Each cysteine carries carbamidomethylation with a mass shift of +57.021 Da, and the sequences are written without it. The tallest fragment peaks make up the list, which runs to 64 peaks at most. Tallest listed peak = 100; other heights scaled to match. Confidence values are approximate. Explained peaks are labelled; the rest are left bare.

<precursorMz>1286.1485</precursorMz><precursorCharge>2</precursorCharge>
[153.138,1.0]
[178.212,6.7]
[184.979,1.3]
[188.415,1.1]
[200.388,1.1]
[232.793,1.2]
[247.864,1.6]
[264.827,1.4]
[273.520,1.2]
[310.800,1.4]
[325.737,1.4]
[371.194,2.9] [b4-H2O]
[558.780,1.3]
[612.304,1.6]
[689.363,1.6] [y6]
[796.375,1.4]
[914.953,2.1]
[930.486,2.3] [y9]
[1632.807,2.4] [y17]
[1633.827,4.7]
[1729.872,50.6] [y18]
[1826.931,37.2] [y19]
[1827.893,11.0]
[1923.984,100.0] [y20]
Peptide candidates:
- STSLSTAPPPPASSASTTGALGEQLSR [60%]
Observed mass: 2570.282 Da

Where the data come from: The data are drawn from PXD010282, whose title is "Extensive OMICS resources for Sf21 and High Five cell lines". Organisms in this study: Spodoptera frugiperda and Trichoplusia ni. The digest was prepared with trypsin. Fragment peaks have been charge-reduced to 1+ wherever their charge could be determined.